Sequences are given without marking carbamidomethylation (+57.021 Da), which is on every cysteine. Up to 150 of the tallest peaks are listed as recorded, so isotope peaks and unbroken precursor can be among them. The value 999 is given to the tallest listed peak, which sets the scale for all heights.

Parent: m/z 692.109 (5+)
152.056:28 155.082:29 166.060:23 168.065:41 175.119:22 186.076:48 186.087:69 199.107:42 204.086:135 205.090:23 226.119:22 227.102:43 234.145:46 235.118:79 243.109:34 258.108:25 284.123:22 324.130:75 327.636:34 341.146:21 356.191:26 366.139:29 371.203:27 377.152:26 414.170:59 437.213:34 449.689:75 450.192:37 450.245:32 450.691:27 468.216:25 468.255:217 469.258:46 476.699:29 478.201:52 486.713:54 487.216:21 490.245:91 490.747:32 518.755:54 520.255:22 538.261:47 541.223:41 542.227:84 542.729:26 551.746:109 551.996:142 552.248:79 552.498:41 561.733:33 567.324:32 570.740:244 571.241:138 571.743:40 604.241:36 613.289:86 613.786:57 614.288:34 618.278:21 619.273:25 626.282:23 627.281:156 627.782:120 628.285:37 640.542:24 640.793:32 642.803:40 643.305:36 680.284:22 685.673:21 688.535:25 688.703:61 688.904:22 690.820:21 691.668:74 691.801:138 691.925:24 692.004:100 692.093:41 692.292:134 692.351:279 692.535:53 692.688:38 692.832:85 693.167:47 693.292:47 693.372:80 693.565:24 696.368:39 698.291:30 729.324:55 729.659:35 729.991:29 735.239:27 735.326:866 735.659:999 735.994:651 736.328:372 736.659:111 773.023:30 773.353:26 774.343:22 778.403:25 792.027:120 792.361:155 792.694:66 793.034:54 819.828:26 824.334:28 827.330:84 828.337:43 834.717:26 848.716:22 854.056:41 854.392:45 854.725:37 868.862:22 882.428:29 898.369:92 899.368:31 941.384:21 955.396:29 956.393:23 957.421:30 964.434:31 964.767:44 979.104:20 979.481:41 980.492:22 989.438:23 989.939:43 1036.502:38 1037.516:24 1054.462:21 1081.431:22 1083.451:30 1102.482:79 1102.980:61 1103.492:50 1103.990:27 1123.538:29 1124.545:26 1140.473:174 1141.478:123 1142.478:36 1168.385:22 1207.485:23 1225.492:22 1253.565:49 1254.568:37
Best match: DAHLTCEAGQGIPEGTCHAAQESGPGEEVPHSK - very high
Order taken from the database: D1-H3, P13-E14, G15-E22, G26-E27, S32-K33
Marked peaks: 155.082 internal-GP, 186.087 internal-GQ, 199.107 internal-PE-CO, 226.119 y4-NH3++, 227.102 internal-PE, 234.145 y2, 235.118 internal-PH, 243.109 internal-GQG, 258.108 internal-QE, 284.123 internal-PEG, 324.130 b3, 341.146 internal-GPGE, 356.191 internal-GQGI, 371.203 y3, 414.170 b7++, 437.213 b4, 449.689 b8++, 450.192 b8++ isotope, 450.245 y4-H2O, 450.691 b8++ 2nd isotope, 468.255 y4, 469.258 y4 isotope, 478.201 b9++, 490.245 y9++, 490.747 y9++ isotope, 518.755 y10++, 520.255 b5-H2O, 538.261 b5, 542.227 b10++, 542.729 b10++ isotope, 561.733 b11-H2O++, 567.324 y5, 570.740 b11++, 571.241 b11++ isotope, 571.743 b11++ 2nd isotope, 618.278 b12-H2O++, 627.281 b12++, 627.782 b12++ isotope, 628.285 b12++ 2nd isotope, 680.284 b6-H2O, 688.703 p-NH3^5, 688.904 p-NH3^5 isotope, 696.368 y6, 698.291 b6, 735.326 y21+++, 735.659 y21+++ isotope, 735.994 y21+++ 2nd isotope, 736.328 y21+++ 3rd isotope, 773.023 y22+++, 773.353 y22+++ isotope, 792.027 y23+++, 792.361 y23+++ isotope, 792.694 y23+++ 2nd isotope, 793.034 y23+++ 3rd isotope, 827.330 b7, 828.337 b7 isotope, 834.717 y24+++, 882.428 y8, 898.369 b8, 899.368 b8 isotope, 955.396 b9, 956.393 b9 isotope, 979.481 y9, 980.492 y9 isotope, 989.438 y19++, 989.939 y19++ isotope, 1036.502 y10, 1083.451 b10, 1102.482 y21++, 1102.980 y21++ isotope, 1123.538 y11, 1124.545 y11 isotope, 1140.473 b11, 1141.478 b11 isotope, 1142.478 b11 2nd isotope, 1253.565 b12, 1254.568 b12 isotope

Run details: The protein sample was treated with trypsin for digestion. Fragmentation used: HCD.